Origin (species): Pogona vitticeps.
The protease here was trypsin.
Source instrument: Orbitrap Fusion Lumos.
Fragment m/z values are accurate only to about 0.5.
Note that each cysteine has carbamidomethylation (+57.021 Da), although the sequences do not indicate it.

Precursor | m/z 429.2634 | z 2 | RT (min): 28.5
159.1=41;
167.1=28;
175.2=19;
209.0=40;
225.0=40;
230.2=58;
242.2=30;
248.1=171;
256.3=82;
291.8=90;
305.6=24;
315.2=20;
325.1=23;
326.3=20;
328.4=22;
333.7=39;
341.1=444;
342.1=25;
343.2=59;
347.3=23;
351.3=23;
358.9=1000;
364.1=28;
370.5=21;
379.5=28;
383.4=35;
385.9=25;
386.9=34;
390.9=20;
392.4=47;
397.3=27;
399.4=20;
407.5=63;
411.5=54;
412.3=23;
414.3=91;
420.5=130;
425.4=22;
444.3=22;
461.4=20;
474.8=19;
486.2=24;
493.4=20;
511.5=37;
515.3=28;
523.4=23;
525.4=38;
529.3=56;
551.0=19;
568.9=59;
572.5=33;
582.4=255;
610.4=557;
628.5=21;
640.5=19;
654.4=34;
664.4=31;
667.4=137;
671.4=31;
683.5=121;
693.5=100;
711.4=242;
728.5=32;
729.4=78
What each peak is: a2 at 159.1; y2 at 248.1; b5++ at 256.3; a3 at 315.2; b3-H2O at 325.1; b3 at 343.2; y3 at 347.3; b4 at 414.3; p-H2O++ at 420.5; y4 at 444.3; y5 at 515.3; a6 at 582.4; b6 at 610.4; y6 at 671.4; b7-H2O at 693.5; b7 at 711.4
Best match: SVRAPVTK
ID confidence: very strong, 99%
Competing matches: nothing close
Calculated monoisotopic mass: 856.5131 Da; Matched intensity: 37%; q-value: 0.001; Protein match: PDZ and LIM domain protein 3 (PDLIM3, A0A6J0UD35); Position in protein: 272-279; Organism: Pogona vitticeps